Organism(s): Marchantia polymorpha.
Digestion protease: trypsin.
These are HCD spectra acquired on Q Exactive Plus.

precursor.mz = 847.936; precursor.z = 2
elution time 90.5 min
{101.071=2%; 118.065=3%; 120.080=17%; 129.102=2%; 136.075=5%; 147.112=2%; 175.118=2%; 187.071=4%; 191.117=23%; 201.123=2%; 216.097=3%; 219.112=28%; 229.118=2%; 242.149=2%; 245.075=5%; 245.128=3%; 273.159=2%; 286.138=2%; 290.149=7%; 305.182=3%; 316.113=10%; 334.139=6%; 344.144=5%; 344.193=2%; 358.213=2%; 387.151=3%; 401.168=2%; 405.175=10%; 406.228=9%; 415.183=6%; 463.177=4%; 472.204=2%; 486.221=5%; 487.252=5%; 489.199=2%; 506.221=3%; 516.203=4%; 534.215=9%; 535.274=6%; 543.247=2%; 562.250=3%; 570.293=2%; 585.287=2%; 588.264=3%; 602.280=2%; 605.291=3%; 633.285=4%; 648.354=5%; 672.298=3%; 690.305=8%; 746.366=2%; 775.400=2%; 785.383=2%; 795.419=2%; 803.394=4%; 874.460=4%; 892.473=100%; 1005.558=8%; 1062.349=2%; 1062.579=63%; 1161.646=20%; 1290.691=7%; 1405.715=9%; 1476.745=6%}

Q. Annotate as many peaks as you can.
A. 147.112 -> y(1) | 305.182 -> y(3) | 406.228 -> y(4) | 535.274 -> y(5) | 648.354 -> y(6) | 795.419 -> y(7) | 892.473 -> y(8) | 1005.558 -> y(9) | 1062.579 -> y(10) | 1161.646 -> y(11) | 1290.691 -> y(12) | 1405.715 -> y(13) | 1476.745 -> y(14) | 219.112 -> b(2) | 290.149 -> b(3) | 405.175 -> b(4) | 534.215 -> b(5) | 633.285 -> b(6) | 690.305 -> b(7) | 803.394 -> b(8) | 129.102 -> y(1)-H2O | 201.123 -> y(2)-NH3 | 874.460 -> y(8)-H2O | 516.203 -> b(5)-H2O | 672.298 -> b(7)-H2O | 785.383 -> b(8)-H2O | 191.117 -> a(2) | 506.221 -> a(5) | 605.291 -> a(6) | 775.400 -> a(8) | 187.071 -> internal AD | 229.118 -> internal EV | 245.075 -> internal DE | 245.128 -> internal PF | 286.138 -> internal EVG | 316.113 -> internal ADE | 334.139 -> internal FAD | 344.144 -> internal DEV | 358.213 -> internal IPF | 401.168 -> internal DEVG | 415.183 -> internal ADEV | 463.177 -> internal FADE | 487.252 -> internal PFLE | 120.080 -> F immonium

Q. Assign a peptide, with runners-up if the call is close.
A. AFADEVGIPFLETSAK 99%

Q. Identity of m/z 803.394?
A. m/z 803.394 is labelled b(8), which refers to the first 8 residues (AFADEVGI), charge 1+.

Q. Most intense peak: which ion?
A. m/z 892.473 corresponds to y(8), i.e. the last 8 residues (PFLETSAK), charge 1+.